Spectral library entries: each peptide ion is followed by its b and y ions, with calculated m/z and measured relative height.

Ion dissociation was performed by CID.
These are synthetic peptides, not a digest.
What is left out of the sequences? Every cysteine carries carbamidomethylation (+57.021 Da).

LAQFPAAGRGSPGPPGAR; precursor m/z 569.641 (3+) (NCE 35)
175.1190	49	y1
185.1284	106	b2
246.1561	42	y2
249.1452	321	y5²⁺
303.1775	55	y3
313.1870	175	b3
326.1823	156	y7²⁺
369.6983	60	y8²⁺
398.2090	135	y9²⁺
400.2303	100	y4
460.2554	304	b4
476.2596	161	y10²⁺
485.2669	318	b10²⁺
497.2831	328	y5
504.7703	221	y11²⁺
528.7829	266	b11²⁺
540.2889	323	y12²⁺
554.3045	406	y6
575.8074	70	y13²⁺
577.3093	59	b12²⁺
605.8200	119	b13²⁺
624.3338	999	y14²⁺
628.3453	32	b6
651.3573	200	y7
654.3464	182	b14²⁺
697.8680	917	y15²⁺
699.3824	284	b7
731.3835	144	b16²⁺
738.3893	118	y8
756.4039	105	b8
761.8973	499	y16²⁺
766.9020	145	b17²⁺
795.4108	87	y9
797.4158	271	y17²⁺
912.5050	69	b9
951.5119	21	y10
969.5265	12	b10
1008.5333	6	y11
1056.5585	36	b11
1150.6075	8	y13

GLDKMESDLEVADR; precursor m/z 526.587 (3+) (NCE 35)
171.1128	6	b2
175.1190	31	y1
181.0951	2	y3²⁺
230.6293	70	y4²⁺
273.1412	1	b5²⁺
286.1397	42	b3
290.1459	127	y2
295.1506	34	y5²⁺
337.6625	2	b6²⁺
351.6927	75	y6²⁺
361.1830	693	y3
381.1786	9	b7²⁺
409.2061	16	y7²⁺
414.2347	45	b4
438.6920	90	b8²⁺
452.7222	42	y8²⁺
460.2514	825	y4
495.2340	441	b9²⁺
517.2435	93	y9²⁺
545.2752	68	b5
559.7554	999	b10²⁺
582.7637	8	y10²⁺
589.2940	500	y5
609.2896	800	b11²⁺
644.8081	160	b12²⁺
674.3178	76	b6
702.3216	46	b13²⁺
702.3781	46	y6
704.3246	148	y12²⁺
761.3498	37	b7
817.4050	11	y7
876.3768	179	b8
904.4371	3	y8
989.4608	111	b9
1118.5034	117	b10
1217.5718	1	b11

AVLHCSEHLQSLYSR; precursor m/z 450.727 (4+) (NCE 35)
131.5791	1	y2²⁺
171.1128	41	b2
175.1190	5	y1
211.1315	2	b4²⁺
213.1108	32	y3²⁺
262.1510	40	y2
269.6528	4	y4²⁺
284.1969	3	b3
291.1469	2	b5²⁺
312.1448	2	b8³⁺
313.1689	2	y5²⁺
335.1822	2	y8³⁺
377.1981	5	y6²⁺
378.1964	3	y9³⁺
392.5257	19	b10³⁺
399.1842	3	b7²⁺
407.2070	9	y10³⁺
421.2558	89	b4
421.5364	89	b11³⁺
425.2143	325	y3
433.7402	16	y7²⁺
459.2311	22	b12³⁺
460.5506	8	y11³⁺
467.7136	6	b8²⁺
502.2696	5	y8²⁺
506.2369	21	y12³⁺
513.5855	7	b13³⁺
524.2557	5	b9²⁺
538.2984	167	y4
542.5962	4	b14³⁺
543.9316	999	y13³⁺
576.9544	50	y14³⁺
581.2864	6	b5
588.2849	41	b10²⁺
610.3069	3	y10²⁺
625.3304	10	y5
631.8010	392	b11²⁺
668.3185	1	b6
688.3430	59	b12²⁺
690.3223	16	y11²⁺
753.3890	1	y6
758.8517	1	y12²⁺
769.8746	3	b13²⁺
813.3907	1	b14²⁺
866.4730	1	y7
934.4200	1	b8
1047.5040	1	b9

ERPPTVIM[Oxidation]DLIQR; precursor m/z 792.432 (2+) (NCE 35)
286.1510	203	b2
303.1775	12	y2
340.6899	5	b6²⁺
383.2037	6	b3
396.2076	3	y6²⁺
397.2320	4	b7²⁺
416.2616	14	y3
480.2565	6	b4
502.2839	7	y8²⁺
528.2631	29	b9²⁺
529.3456	999	y4
552.8077	10	y9²⁺
581.3042	17	b5
601.3341	10	y10²⁺
641.3472	25	b11²⁺
644.3726	45	y5
649.8605	230	y11²⁺
680.3726	28	b6
705.3765	14	b12²⁺
727.9110	819	y12²⁺
904.4921	29	y7
940.4921	28	b8
1003.5605	16	y8
1055.5190	508	b9
1104.6082	33	y9
1168.6030	32	b10
1201.6609	19	y10
1281.6871	70	b11
1298.7137	443	y11
1409.7457	60	b12
1454.8148	3	y12

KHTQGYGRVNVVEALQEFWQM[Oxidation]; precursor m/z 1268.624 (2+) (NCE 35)
367.2088	14	b3
480.1911	513	y3
495.2674	70	b4
552.2889	28	b5
571.2967	111	b10²⁺
620.8309	37	b11²⁺
627.2595	487	y4
670.3651	61	b12²⁺
715.3522	200	b6
756.3021	194	y5
770.4050	131	b14²⁺
772.3737	106	b7
826.9470	368	b15²⁺
882.9406	167	y14²⁺
884.3607	317	y6
890.9763	414	b16²⁺
911.4512	70	y15²⁺
928.4748	316	b8
955.4976	999	b17²⁺
997.4448	228	y7
1021.4937	278	y17²⁺
1027.5432	558	b9
1029.0317	743	b18²⁺
1068.4819	302	y8
1085.5229	151	y18²⁺
1122.0714	751	b19²⁺
1136.0468	139	y19²⁺
1141.5861	421	b10
1186.1007	425	b20²⁺
1197.5245	465	y9
1240.6545	959	b11
1296.5929	152	y10
1339.7229	890	b12
1395.6613	96	y11
1468.7655	925	b13
1509.7042	79	y12
1539.8026	421	b14
1608.7727	53	y13
1652.8867	646	b15
1764.8738	157	y14
1780.9453	377	b16
1821.8953	120	y15
1909.9879	359	b17
1984.9586	33	y16

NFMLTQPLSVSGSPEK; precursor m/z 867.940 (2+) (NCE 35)
262.1186	28	b2
276.1554	3	y2
373.2082	64	y3
393.1591	174	b3
452.2427	2	y9²⁺
460.2402	25	y4
506.2432	126	b4
517.2617	25	y5
564.7984	2	y11²⁺
604.2937	167	y6
607.2908	96	b5
615.3223	11	y12²⁺
703.3621	47	y7
735.3494	219	b6
737.3845	120	y14²⁺
790.3941	150	y8
810.9187	13	y15²⁺
832.4022	84	b7
903.4782	146	y9
945.4863	64	b8
1000.5309	999	y10
1032.5183	22	b9
1128.5895	251	y11
1131.5867	50	b10
1218.6188	17	b11
1229.6372	298	y12
1275.6401	10	b12
1342.7213	127	y13
1362.6722	70	b13
1459.7250	2	b14
1473.7617	59	y14
1588.7676	14	b15
1620.8302	1	y15

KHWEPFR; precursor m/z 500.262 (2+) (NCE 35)
175.1190	6	y1
266.1612	16	b2
291.1452	1	b4²⁺
322.1874	1	y2
367.6847	2	y5²⁺
413.2057	2	b6²⁺
419.2401	34	y3
436.2141	999	y6²⁺
452.2405	9	b3
548.2827	41	y4
581.2831	14	b4
678.3358	1	b5
734.3621	159	y5
825.4042	5	b6
871.4210	63	y6

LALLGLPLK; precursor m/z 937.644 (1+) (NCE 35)
260.1969	2	y2
298.2125	19	b3
357.2496	999	y3
411.2966	14	b4
468.3181	482	b5
470.3337	137	y4
527.3552	258	y5
581.4021	287	b6
640.4392	217	y6
678.4549	177	b7
753.5233	226	y7
791.5389	76	b8
824.5604	51	y8

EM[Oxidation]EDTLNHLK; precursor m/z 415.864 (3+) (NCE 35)
130.6021	8	y2²⁺
147.1128	15	y1
199.1315	11	y3²⁺
256.1530	64	y4²⁺
260.1969	91	y2
277.0853	9	b2
312.6950	137	y5²⁺
363.2189	289	y6²⁺
397.2558	38	y3
406.1279	24	b3
420.7323	254	y7²⁺
485.2536	999	y8²⁺
493.6978	9	b8²⁺
511.2987	97	y4
521.1548	21	b4
550.2399	10	b9²⁺
558.7713	44	y9²⁺
622.2025	22	b5
624.3828	19	y5
725.4304	5	y6
735.2866	2	b6
840.4574	1	y7
969.5000	2	y8
986.3884	1	b8

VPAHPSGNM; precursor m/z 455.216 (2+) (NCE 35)
150.0583	79	y1
197.1284	37	b2
203.1159	6	b4²⁺
264.1013	49	y2
268.1656	14	b3
295.1583	58	b6²⁺
321.1227	18	y3
323.6690	5	b7²⁺
357.1554	10	y7²⁺
380.6905	124	b8²⁺
405.6818	999	y8²⁺
408.1548	314	y4
502.2773	48	b5
505.2075	341	y5
589.3093	48	b6
642.2664	28	y6
646.3307	223	b7
713.3035	129	y7
760.3737	238	b8
810.3563	208	y8

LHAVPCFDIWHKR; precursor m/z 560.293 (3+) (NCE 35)
161.5973	1	b3²⁺
175.1190	22	y1
211.1315	4	b4²⁺
220.6400	6	y3²⁺
251.1503	243	b2
303.2139	20	y2
322.1874	94	b3
370.2217	83	y5²⁺
413.2074	10	b7²⁺
421.2558	69	b4
427.7352	10	y6²⁺
440.2728	50	y3
470.7209	13	b8²⁺
501.2694	20	y7²⁺
518.3085	18	b5
527.2629	17	b9²⁺
581.2847	8	y8²⁺
620.3026	16	b10²⁺
626.3521	55	y4
629.8111	599	y9²⁺
678.3392	11	b6
679.3453	180	y10²⁺
688.8320	11	b11²⁺
714.8639	999	y11²⁺
739.4362	36	y5
752.8795	33	b12²⁺
783.3934	22	y12²⁺
825.4076	7	b7
854.4631	14	y6
940.4346	36	b8
1001.5316	9	y7
1053.5186	7	b9
1161.5623	2	y8
1239.5979	1	b10
1258.6150	12	y9

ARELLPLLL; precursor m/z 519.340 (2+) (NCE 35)
228.1455	3	b2
245.1860	82	y2
292.1818	1	b5²⁺
340.7081	10	b6²⁺
357.1881	2	b3
358.2700	3	y3
397.2502	37	b7²⁺
453.7922	999	b8²⁺
455.3228	384	y4
470.2722	25	b4
483.8210	3	y8²⁺
568.4069	23	y5
583.3562	394	b5
680.4090	6	b6
681.4909	3	y6
793.4930	169	b7
810.5335	4	y7
906.5771	54	b8